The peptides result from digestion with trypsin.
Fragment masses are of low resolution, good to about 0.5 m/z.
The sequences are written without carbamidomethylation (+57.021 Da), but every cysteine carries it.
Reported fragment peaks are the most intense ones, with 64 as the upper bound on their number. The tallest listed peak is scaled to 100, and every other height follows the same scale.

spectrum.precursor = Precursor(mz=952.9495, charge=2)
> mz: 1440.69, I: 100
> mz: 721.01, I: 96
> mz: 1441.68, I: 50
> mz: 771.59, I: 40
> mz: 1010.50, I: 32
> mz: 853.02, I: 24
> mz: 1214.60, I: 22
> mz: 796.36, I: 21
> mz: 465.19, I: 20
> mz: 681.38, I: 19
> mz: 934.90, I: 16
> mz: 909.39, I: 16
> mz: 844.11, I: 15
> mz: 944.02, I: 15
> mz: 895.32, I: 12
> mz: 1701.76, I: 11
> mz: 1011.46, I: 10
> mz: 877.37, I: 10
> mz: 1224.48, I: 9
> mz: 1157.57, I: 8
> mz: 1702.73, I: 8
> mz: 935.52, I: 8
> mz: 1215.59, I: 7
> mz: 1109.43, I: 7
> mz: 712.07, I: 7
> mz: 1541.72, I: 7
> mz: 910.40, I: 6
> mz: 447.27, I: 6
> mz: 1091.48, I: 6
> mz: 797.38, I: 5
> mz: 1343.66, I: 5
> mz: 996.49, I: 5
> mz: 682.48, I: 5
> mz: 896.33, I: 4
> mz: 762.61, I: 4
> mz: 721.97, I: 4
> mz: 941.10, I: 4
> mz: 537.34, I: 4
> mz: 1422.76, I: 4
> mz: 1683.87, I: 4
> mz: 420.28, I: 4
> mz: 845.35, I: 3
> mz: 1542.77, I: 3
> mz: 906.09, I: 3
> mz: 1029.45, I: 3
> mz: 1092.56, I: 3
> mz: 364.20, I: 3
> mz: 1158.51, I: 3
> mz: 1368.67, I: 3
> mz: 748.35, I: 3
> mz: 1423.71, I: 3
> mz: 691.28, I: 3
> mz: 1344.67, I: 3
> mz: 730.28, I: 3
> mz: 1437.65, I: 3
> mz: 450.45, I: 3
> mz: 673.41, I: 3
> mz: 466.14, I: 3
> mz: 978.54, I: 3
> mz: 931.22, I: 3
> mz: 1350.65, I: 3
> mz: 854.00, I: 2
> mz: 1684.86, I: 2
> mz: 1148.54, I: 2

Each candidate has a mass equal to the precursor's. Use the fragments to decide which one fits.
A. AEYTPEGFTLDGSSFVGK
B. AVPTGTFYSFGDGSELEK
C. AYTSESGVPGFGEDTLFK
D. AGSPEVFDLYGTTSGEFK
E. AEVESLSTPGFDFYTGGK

A, peptide AEYTPEGFTLDGSSFVGK.

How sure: 0.99
Peaks accounted for: 1440.69 -> y14, 721.01 -> y14 2+, 1441.68 -> y14 13C, 771.59 -> y15 2+, 1010.50 -> y10, 853.02 -> y16 2+, 1214.60 -> y12, 796.36 -> y8, 465.19 -> b4, 681.38 -> y7, 909.39 -> y9, 844.11 -> y16-H2O 2+, 944.02 -> parent-H2O 2+, 895.32 -> b8, 1701.76 -> b16, 1011.46 -> y10 13C, 877.37 -> b8-H2O, 1224.48 -> b11, 1157.57 -> y11, 1702.73 -> b16 13C, 1215.59 -> y12 13C, 1109.43 -> b10, 1541.72 -> y15, 910.40 -> y9 13C, 447.27 -> b4-H2O, 1091.48 -> b10-H2O, 797.38 -> y8 13C, 1343.66 -> y13, 996.49 -> b9, 682.48 -> y7 13C, 896.33 -> b8 13C, 537.34 -> y5, 1422.76 -> y14-H2O, 1683.87 -> b16-H2O, 1542.77 -> y15 13C, 1092.56 -> b10-H2O 13C, 364.20 -> b3, 1158.51 -> y11 13C, 1368.67 -> b13, 748.35 -> b7, 691.28 -> b6, 1344.67 -> y13 13C, 730.28 -> b7-H2O, 1437.65 -> b14-H2O, 673.41 -> b6-H2O, 466.14 -> b4 13C, 978.54 -> b9-H2O, 1350.65 -> b13-H2O, 1684.86 -> b16-H2O 13C